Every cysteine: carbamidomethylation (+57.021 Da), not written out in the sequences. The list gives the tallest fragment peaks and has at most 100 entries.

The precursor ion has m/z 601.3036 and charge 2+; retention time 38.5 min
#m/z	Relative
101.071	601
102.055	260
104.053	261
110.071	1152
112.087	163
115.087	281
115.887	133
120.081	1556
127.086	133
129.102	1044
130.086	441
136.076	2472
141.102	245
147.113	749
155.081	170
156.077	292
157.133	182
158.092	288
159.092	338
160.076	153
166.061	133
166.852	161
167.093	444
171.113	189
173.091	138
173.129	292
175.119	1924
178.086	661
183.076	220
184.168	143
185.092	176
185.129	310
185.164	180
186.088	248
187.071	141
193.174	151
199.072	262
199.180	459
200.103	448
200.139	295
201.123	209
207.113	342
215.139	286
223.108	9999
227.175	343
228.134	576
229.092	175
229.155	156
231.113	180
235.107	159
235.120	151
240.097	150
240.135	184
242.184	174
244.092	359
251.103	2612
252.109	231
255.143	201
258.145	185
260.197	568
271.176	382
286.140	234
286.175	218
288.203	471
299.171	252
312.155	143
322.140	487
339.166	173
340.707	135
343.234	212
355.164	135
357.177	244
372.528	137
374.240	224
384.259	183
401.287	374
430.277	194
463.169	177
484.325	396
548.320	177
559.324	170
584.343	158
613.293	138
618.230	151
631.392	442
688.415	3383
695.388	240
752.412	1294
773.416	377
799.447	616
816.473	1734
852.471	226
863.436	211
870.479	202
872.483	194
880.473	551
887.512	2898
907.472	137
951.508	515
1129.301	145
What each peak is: 101.071 (immonium Q) | 104.053 (immonium M) | 112.087 (immonium R-17) | 120.081 (immonium F) | 136.076 (immonium Y) | 158.092 (y1-17) | 175.119 (y1) | 186.088 (QG internal) | 199.180 (LL-28 internal) | 200.103 (AQ internal) | 207.113 (YA-28 internal) | 223.108 (a2) | 227.175 (LL internal) | 235.107 (YA internal) | 251.103 (b2) | 271.176 (y2-17) | 288.203 (y2) | 322.140 (b3) | 384.259 (y3-17) | 401.287 (y3) | 484.325 (y4-64) | 548.320 (y4) | 631.392 (y5-64) | 688.415 (y6-64) | 695.388 (y5) | 752.412 (y6) | 816.473 (y7-64) | 863.436 (y7-17) | 880.473 (y7) | 887.512 (y8-64) | 951.508 (y8)
Call: SYAQGFM(ox)LLR
Probability correct: 99%
Alternatives: none found
PTMs: oxidation on M7 | Formula: C54H84N14O15S | Calculated monoisotopic mass: 1200.5961 Da | Matched intensity: 66% | Cleavages seen: 8 of 9 | Observed mass: 1200.593 Da

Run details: The sample was taken from Homo sapiens. Experimental condition: clinical group: histologically normal; time: adult; material: monocytes; extract: basic reversed-phase peptide fractionation; method: basic reversed-phase fractionation, LTQ Orbitrap Velos; fraction: 19. MS/MS fragmentation: HCD.